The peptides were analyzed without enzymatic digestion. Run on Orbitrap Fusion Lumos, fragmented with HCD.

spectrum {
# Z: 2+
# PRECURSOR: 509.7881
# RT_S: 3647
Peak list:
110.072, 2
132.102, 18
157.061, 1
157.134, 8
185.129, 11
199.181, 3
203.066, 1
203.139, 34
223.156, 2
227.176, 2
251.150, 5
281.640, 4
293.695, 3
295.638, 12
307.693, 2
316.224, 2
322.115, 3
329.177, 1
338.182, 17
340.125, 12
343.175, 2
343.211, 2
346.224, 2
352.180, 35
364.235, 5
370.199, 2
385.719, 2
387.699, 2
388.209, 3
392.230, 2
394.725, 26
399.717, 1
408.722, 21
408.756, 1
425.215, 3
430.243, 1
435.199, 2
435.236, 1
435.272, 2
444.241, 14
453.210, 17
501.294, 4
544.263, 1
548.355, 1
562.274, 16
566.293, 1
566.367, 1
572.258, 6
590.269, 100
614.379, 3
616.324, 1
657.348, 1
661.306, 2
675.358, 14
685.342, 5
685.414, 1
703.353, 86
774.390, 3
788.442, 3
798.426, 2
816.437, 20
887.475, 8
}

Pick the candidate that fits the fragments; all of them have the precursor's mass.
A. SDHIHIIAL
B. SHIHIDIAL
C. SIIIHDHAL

Chosen: A (SDHIHIIAL).

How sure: 99%
Assigned peaks:
- b5, 590.27
- b6, 703.35
- b6²⁺, 352.18
- y2, 203.14
- b7²⁺, 408.72
- b7, 816.44
- y1, 132.10
- b4, 453.21
- a5, 562.27
- a6, 675.36
- b8²⁺, 444.24
- b3, 340.13
- b5²⁺, 295.64
- y2-H2O, 185.13
- b8, 887.48
- b5-H2O, 572.26
- internal HI, 251.15
- internal IHI, 364.24
- b6-H2O, 685.34
- internal HIHI, 501.29
- a7, 788.44
- internal II-CO, 199.18
- b3-H2O, 322.12
- a4, 425.22
- internal HIH, 388.21
- immonium H, 110.07
- internal II, 227.18
- y3, 316.22
- b4-H2O, 435.20
- internal HI-CO, 223.16
- b7-H2O, 798.43
- internal HIIA, 435.27
- b6-H2O²⁺, 343.18
- b7-H2O²⁺, 399.72
- b2, 203.07
- y5, 566.37
- y7²⁺, 408.76
- b8-H2O²⁺, 435.24